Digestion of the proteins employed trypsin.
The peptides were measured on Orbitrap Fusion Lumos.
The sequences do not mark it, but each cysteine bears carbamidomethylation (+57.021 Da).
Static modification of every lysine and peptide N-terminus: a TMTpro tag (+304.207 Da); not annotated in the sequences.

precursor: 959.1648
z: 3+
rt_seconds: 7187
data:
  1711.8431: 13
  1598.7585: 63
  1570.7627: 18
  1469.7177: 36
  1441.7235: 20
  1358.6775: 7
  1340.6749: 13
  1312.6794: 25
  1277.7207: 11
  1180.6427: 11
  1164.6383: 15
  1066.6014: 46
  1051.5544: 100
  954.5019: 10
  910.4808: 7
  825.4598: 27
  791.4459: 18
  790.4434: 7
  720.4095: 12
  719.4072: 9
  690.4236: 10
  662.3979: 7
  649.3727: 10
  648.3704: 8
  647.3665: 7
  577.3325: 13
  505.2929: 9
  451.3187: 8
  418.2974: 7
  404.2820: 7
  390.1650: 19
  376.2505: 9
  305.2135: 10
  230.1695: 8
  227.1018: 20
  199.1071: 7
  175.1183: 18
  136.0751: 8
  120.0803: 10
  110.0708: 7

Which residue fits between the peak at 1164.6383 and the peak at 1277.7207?
gap=113.0824; residue=leucine or isoleucine (L/I); residue mass=113.0841

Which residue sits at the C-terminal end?
R, arginine.

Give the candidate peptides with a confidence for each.
* RVFIMDNCEELIPEYLNFIR (prob. 99%)

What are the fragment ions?
175.1183 [y1] | 662.3979 [y5] | 825.4598 [y6] | 954.5019 [y7] | 1051.5544 [y8] | 1164.6383 [y9] | 1277.7207 [y10] | 1066.6014 [b6] | 1180.6427 [b7] | 1340.6749 [b8] | 1469.7177 [b9] | 1598.7585 [b10] | 1711.8431 [b11] | 690.4236 [b3-17] | 1312.6794 [a8] | 1441.7235 [a9] | 1570.7627 [a10] | 199.1071 [int(PE-28)] | 227.1018 [int(PE)] | 390.1650 [int(PEY)] | 120.0803 [immonium F] | 136.0751 [immonium Y] | 305.2135 [cleaved tag]

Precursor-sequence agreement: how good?
Calc. m/z 959.1650, error -0.3 ppm.

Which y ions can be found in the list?
y1, y5, y6, y7, y8, y9 and y10.